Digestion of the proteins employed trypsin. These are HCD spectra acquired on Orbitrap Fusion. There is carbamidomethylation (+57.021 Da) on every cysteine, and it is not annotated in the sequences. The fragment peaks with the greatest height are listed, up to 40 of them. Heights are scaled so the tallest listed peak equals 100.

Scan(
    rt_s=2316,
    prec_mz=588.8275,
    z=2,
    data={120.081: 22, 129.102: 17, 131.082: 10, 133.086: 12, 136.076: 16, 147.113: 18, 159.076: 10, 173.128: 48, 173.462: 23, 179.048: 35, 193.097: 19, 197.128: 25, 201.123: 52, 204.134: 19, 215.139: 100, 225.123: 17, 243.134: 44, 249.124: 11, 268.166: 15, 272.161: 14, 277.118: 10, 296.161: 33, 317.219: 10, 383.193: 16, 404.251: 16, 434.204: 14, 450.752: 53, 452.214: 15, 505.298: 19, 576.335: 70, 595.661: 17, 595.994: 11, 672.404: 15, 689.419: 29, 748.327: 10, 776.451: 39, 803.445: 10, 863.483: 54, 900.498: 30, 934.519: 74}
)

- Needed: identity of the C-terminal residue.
  That is lysine (K).

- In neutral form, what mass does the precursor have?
  Subtract 1.00728 from the m/z and multiply the result by 2: 1175.640 Da.

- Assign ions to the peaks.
  147.113 is y1 +K | 204.134 is y2 +G | 317.219 is y3 +L | 404.251 is y4 +S | 505.298 is y5 +T | 576.335 is y6 +A | 689.419 is y7 +I | 776.451 is y8 +S | 863.483 is y9 +S | 934.519 is y10 +A | 243.134 is b2 +EL | 129.102 is y1-18 | 225.123 is b2-18 | 296.161 is b3-18 | 383.193 is b4-18 | 215.139 is a2 | 131.082 is internal-AS-28 | 159.076 is internal-AS | 173.128 is internal-SI-28 | 201.123 is internal-SI | 272.161 is internal-LAS

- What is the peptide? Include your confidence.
  ELASSIATSLGK, probability 0.99

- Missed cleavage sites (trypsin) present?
  No, none.